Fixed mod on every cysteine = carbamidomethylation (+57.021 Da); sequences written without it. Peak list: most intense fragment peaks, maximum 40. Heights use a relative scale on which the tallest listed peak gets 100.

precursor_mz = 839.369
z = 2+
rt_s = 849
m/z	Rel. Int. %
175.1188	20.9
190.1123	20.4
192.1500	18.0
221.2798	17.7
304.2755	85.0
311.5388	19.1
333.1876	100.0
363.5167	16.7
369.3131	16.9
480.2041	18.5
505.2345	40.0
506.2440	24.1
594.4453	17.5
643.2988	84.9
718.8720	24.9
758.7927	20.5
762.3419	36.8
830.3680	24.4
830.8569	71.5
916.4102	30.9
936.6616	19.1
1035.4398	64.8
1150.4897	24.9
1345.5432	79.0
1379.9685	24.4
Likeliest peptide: RLEEDSGEGAEGDASR, 90%
Backbone bonds with an ion: 5 of 15
Protein's organism: Toxoplasma gondii
Precursor neutral mass: 1676.723 Da
Order taken from the database: R1-D5, S6-E8, G9-E11, G12-D13, A14-S15
Assignments: y1 175.1188 | y3 333.1876 | y5 505.2345 | b5 643.2988 | y8 762.3419 | parent-18^2 830.3680 | parent-17^2 830.8569 | b8 916.4102 | y11 1035.4398 | b13 1345.5432

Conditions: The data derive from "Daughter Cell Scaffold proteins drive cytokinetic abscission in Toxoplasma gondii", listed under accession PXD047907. The sample was prepared from Toxoplasma gondii GT1. Experimental condition: material: tachyzoites. The protein sample was treated with trypsin for digestion. Recorded on Q Exactive.